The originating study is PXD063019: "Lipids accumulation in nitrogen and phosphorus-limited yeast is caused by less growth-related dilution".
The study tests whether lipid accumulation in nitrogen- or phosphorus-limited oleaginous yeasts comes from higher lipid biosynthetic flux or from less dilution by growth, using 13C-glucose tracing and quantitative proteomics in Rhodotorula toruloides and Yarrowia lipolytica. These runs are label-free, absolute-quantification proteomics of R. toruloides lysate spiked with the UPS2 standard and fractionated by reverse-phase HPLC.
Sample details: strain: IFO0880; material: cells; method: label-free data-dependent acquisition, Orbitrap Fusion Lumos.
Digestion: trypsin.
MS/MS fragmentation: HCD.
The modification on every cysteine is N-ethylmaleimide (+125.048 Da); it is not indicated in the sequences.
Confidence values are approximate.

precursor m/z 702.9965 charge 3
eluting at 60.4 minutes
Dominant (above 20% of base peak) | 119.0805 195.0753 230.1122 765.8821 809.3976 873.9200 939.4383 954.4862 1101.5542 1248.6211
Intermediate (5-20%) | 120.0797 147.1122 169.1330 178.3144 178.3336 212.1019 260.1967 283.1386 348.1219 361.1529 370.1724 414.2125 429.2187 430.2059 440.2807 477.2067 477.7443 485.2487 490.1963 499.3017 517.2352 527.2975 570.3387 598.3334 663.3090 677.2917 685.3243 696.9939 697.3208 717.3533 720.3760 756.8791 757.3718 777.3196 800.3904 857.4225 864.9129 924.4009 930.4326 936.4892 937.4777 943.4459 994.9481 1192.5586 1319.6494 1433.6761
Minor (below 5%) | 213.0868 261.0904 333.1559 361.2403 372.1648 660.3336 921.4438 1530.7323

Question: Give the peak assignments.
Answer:
120.08,imm. F
147.11,y1
212.10,b2-H2O
213.09,b2-NH3
230.11,b2
260.20,y2
261.09,int. ME
283.14,int. PNA
333.16,a3
348.12,int. MES
361.15,b3
361.24,y3
370.17,int. SPNA
429.22,y7 2+
430.21,int. PNAF
477.74,y8 2+
490.20,b4
660.33,y11 2+
696.99,p-H2O 3+
697.32,p-NH3 3+
717.35,y12 2+
720.38,y6
756.88,y13-H2O 2+
757.37,y13-NH3 2+
765.88,y13 2+
800.39,y14-H2O 2+
809.40,y14 2+
857.42,y7
864.91,y15-H2O 2+
873.92,y15 2+
924.40,b16 2+
930.43,y16-H2O 2+
939.44,y16 2+
954.49,y8
994.95,y17-NH3 2+
1101.55,y9
1248.62,y10
1319.65,y11

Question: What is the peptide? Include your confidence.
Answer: TQMESPNAFFPHTEETLK
Probability: 99%

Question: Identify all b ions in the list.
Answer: b2, b3, b4 and b16.

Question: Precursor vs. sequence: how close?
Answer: The expected m/z is 702.9982, making the error -2.4 ppm.